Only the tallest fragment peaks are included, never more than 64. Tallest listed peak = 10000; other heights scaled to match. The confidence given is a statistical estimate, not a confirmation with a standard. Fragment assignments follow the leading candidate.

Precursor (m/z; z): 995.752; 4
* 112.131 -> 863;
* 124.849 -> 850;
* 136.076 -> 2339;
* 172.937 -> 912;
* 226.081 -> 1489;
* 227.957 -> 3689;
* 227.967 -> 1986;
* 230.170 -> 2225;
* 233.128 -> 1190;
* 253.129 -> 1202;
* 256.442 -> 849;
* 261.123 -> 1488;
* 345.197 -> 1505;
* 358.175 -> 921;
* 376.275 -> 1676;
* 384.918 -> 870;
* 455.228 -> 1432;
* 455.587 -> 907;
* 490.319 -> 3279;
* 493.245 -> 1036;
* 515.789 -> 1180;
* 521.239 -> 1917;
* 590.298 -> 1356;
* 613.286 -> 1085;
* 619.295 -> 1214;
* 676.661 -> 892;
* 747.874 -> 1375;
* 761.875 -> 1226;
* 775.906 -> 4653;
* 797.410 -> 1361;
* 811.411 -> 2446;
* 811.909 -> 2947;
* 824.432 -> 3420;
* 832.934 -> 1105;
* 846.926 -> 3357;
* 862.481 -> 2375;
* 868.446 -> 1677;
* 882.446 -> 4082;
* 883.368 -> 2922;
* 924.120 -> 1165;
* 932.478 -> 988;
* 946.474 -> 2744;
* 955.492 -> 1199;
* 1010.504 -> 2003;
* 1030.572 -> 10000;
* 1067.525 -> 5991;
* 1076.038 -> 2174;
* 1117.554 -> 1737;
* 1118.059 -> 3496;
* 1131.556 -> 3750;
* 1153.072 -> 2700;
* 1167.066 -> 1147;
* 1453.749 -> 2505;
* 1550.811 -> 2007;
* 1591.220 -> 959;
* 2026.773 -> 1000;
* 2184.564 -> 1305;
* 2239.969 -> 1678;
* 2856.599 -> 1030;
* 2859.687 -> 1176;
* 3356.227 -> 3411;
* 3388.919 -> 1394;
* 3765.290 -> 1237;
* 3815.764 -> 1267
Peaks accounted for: {"y1": 376.275, "y2": 490.319, "y6": 862.481, "y8": 1030.572, "y8²⁺": 515.789, "y11": 1453.749, "y12": 1550.811, "y12²⁺": 775.906, "y13²⁺": 824.432, "b1": 345.197, "b5": 883.368, "b8²⁺": 613.286, "b11²⁺": 761.875, "b12²⁺": 811.411, "b13²⁺": 846.926, "b14²⁺": 882.446, "b15²⁺": 946.474, "b16²⁺": 1010.504, "b17²⁺": 1067.525, "b18²⁺": 1131.556, "b19²⁺": 1167.066, "b3-H2O": 619.295, "int(PY-CO)": 233.128, "int(PY)": 261.123, "int(PPY)": 358.175, "int(PPPY)": 455.228, "int(PPYY)": 521.239, "Imm-Y": 136.076, "intact tag": 230.170, "b12²⁺ isotope": 811.909}
Best candidate: (tmt)-DYEMDSVRPSIVAAQQNQAPPPYYPASGLDNK(tmt)
Match confidence: very strong, 99%
PTMs: a TMT 6/10/11-plex tag on the N-terminus and a TMT 6/10/11-plex tag on K32; Theoretical neutral mass: 3978.9828 Da; Explained intensity: 61%; Backbone bonds with an ion: 18 of 31; Protein: Echinoid (ed, Q9BN17); Location: 1033-1064; Observed mass: 3978.979 Da

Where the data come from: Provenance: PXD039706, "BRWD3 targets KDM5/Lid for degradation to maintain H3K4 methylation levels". organism=Drosophila melanogaster. The sample: material: embryos; time: 18-24 h after egg laying; extract: anti-HA immunoprecipitation; mixed conditions: BRWD3-HA IP and Oregon-R control IP, 3 replicates each. enzyme=trypsin. For these measurements the instrument was Orbitrap Fusion and fragmentation was done by HCD.